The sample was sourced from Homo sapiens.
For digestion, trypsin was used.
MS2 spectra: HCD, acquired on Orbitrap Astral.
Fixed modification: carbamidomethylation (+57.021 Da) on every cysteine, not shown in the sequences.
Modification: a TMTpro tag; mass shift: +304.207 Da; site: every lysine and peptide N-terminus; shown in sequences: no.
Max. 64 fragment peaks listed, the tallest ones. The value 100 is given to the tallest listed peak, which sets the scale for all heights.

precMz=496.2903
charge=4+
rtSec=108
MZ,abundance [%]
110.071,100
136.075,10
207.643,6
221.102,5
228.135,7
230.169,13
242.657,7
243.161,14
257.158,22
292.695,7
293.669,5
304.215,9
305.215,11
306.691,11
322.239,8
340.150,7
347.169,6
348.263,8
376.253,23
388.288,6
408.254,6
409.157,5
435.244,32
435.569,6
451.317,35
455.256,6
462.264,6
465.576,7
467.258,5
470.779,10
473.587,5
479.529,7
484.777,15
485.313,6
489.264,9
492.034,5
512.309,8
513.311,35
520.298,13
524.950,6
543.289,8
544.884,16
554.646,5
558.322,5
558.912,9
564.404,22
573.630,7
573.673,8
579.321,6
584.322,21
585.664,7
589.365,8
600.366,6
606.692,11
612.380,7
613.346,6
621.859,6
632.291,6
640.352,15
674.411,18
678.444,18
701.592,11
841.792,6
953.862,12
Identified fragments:
* 451.32 = y1 +K
* 564.40 = y2 +L
* 678.44 = y3 +N
* 408.25 = y4^2 +H
* 621.86 = y8^2
* 376.25 = b1 +A
* 513.31 = b2 +H
* 257.16 = b2^2
* 612.38 = b3 +V
* 306.69 = b3^2
* 435.24 = b5^2 +QE
* 484.78 = b6^2 +V
* 520.30 = b7^2 +A
* 584.32 = b8^2 +Q
* 435.57 = b9^3 +H
* 473.59 = b10^3 +N
* 613.35 = y8-NH3^2
* 348.26 = a1
* 485.31 = a2
* 492.03 = precursor-NH3^4
* 228.14 = internal VQ
* 110.07 = immonium H
* 305.22 = intact tag
Likeliest peptide: AHVQEVAQHNLK - almost certain, 99%
Mods: only the fixed ones
Formula: C75[13C]14H146N22[15N]4O24
Monoisotopic mass: 1981.1354 Da
Error: -1.7 ppm
Share of listed intensity explained: 55%
Bonds covered: 11 of 11
Protein's organism: Homo sapiens
Measured neutral mass: 1981.132 Da